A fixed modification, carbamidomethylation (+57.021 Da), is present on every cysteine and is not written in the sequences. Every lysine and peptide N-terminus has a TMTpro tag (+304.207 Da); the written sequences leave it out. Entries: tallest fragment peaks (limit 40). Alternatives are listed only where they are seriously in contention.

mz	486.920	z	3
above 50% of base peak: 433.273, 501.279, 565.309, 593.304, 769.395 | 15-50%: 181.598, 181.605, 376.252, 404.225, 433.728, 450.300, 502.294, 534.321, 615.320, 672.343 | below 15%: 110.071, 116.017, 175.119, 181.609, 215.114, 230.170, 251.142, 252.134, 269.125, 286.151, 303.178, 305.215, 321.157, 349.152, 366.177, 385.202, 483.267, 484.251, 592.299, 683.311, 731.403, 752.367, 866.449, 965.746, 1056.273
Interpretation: AGCPPGNPTAGR (99%)
Modified residues: only the fixed ones
Monoisotopic mass: 1457.7370 Da
Share of listed intensity explained: 72%
From protein: Tryptophan--tRNA ligase, cytoplasmic (Wars1, P32921)
Taxon: Mus musculus
Precursor neutral mass: 1457.738 Da
Order taken from the database: A10-G11
Annotated peaks:
175.119,y(1)
303.178,y(3)
404.225,y(4)
501.279,y(5)
251.142,y(5)^2+
615.320,y(6)
672.343,y(7)
769.395,y(8)
385.202,y(8)^2+
866.449,y(9)
433.728,y(9)^2+
376.252,b(1)
433.273,b(2)
593.304,b(3)
215.114,y(2)-NH3
286.151,y(3)-NH3
483.267,y(5)-H2O
484.251,y(5)-NH3
752.367,y(8)-NH3
565.309,a(3)
252.134,PPG internal
269.125,PGN internal
366.177,PPGN internal
305.215,intact tag

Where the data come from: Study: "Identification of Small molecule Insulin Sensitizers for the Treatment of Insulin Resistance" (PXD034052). organism=Mus musculus. Sample details: multiplex: pooled TMTpro-16plex channels of mixed experimental conditions. The proteins were cleaved with trypsin. Instrument = Orbitrap Eclipse; fragmentation = HCD.